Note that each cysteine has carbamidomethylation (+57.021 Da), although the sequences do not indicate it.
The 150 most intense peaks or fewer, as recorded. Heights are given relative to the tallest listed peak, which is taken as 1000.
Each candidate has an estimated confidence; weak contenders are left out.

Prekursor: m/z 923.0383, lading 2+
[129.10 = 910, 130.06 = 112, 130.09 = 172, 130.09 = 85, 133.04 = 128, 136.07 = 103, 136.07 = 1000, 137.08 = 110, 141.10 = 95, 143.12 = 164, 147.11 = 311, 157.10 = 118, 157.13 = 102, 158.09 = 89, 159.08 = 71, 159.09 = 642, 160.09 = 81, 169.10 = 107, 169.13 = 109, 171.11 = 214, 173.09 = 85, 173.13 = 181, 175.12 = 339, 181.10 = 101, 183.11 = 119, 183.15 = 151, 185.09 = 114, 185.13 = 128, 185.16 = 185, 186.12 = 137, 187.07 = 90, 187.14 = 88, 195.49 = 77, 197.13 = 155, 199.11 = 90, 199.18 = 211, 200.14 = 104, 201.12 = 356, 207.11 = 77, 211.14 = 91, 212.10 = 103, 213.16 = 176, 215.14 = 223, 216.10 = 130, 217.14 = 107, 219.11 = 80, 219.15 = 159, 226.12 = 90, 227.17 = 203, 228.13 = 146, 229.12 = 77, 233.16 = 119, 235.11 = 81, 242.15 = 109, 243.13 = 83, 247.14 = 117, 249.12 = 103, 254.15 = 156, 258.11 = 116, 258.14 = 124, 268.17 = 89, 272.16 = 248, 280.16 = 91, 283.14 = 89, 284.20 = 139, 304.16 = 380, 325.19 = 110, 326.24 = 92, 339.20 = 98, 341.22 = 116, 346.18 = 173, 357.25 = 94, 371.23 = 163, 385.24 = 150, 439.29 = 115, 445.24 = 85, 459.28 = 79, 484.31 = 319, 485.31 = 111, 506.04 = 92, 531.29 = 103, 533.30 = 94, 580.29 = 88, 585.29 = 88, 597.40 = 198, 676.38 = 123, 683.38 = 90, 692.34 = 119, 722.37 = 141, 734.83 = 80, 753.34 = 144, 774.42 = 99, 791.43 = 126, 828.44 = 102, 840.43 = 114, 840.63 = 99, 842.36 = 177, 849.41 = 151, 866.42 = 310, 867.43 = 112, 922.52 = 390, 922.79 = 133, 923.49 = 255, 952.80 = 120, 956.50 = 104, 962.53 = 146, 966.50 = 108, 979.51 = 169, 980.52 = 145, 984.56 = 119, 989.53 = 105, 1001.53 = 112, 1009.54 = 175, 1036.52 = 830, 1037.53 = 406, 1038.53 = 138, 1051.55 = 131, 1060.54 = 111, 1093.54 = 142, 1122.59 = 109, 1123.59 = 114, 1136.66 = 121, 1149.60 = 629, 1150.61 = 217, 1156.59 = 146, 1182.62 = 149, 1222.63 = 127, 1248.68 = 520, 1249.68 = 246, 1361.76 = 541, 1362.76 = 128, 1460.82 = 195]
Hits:
  TGLLVLVLGIIFMEGNR [secure]
Cleavages seen: 12 of 16
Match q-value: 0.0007
Protein: MAGE family member A13 (Magea13, Q99PA7)
Location: 174-190
Organism: Mus musculus
Order taken from the database: T1-G2, F12-E14, G15-N16
Fragment ions: y1 175.12, y3 346.18, y6 753.34, y7 866.42, y8 979.51, y9 1036.52, y10 1149.60, y11 1248.68, y12 1361.76, y13 1460.82, b2 159.08, b3 272.16, b4 385.24, b5 484.31, b6 597.40, y1-NH3 158.09, b3-H2O 254.15, a4 357.25, int(GLL) 284.20, int(LLV) 326.24, b5 M+1 485.31, y7 M+1 867.43, y8 M+1 980.52, y9 M+1 1037.53, y9 M+2 1038.53, y10 M+1 1150.61, y11 M+1 1249.68, y12 M+1 1362.76

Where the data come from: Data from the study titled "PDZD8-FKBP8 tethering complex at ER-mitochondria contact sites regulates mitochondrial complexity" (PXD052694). Species of origin: Mus musculus. Recorded for this sample: strain: Neuro2a; material: cells; genotype: Pdzd8-V5-TurboID knock-in; treatment: biotin; dose: 50 µM; time: 30 min; medium: DMEM complete; extract: streptavidin-enriched biotinylated peptides. The sample was digested using trypsin. Instrument for these spectra: Q Exactive.